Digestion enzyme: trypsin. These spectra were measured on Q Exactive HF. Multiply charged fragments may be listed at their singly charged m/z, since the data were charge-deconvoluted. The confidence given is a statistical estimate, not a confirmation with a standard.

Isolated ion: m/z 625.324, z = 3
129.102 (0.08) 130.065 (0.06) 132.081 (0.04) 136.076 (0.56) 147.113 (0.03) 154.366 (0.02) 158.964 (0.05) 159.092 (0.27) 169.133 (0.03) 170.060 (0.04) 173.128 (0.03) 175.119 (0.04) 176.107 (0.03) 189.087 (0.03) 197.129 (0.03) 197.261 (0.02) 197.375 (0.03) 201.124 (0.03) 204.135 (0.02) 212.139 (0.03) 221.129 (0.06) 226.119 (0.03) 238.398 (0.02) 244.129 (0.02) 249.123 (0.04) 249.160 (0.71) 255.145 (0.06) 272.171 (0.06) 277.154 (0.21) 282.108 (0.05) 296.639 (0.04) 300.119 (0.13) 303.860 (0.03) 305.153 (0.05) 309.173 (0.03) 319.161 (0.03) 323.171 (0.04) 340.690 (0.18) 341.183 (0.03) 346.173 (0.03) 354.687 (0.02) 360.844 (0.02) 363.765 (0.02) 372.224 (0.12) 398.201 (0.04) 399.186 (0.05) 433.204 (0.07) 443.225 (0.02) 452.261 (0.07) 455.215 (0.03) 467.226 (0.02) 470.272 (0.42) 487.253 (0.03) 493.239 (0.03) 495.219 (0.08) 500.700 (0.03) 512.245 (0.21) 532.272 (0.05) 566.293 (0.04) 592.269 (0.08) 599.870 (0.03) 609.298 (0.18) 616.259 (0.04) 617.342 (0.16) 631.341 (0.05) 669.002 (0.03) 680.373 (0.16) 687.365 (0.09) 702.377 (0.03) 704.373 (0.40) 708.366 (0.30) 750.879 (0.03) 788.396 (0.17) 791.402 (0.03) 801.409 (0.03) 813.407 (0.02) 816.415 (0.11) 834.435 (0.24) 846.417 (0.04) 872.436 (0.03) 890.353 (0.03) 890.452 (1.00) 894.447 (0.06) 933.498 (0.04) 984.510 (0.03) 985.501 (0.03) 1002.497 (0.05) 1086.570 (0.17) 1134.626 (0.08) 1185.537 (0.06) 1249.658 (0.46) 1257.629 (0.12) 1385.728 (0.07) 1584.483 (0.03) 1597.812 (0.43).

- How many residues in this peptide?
  It contains 16 residues.

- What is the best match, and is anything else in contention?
  1) YLPDKGNPVWSFPTPR (99%)

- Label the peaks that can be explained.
  y7 = 890.452, a2 = 249.160, immonium Y = 136.076, y14 = 1597.812, y4 = 470.272, y6 = 704.373, immonium W = 159.092, b2 = 277.154, internal PDKGN = 512.245, internal PDKGNP = 609.298, b7 = 788.396, y9 = 1086.570, b11 = 1257.629, y4-H2O = 452.261, y12 = 1385.728, y2-NH3 = 255.145, y2 = 272.171, internal PDKG = 398.201, y1 = 175.119, internal PV-CO = 169.133, internal FPT = 346.173, b5++ = 309.173, y13++ = 750.879, y7-H2O = 872.436, b9 = 984.510, internal PV = 197.129, internal PDK = 341.183, b8++ = 443.225, internal DK = 244.129

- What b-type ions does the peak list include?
  b2, b5, b7, b8, b9 and b11.

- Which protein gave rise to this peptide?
  Uncharacterized protein (NVIE_022400, A0A060HSR2), residues 63 to 78.

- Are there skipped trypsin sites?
  Yes, 1: after K5.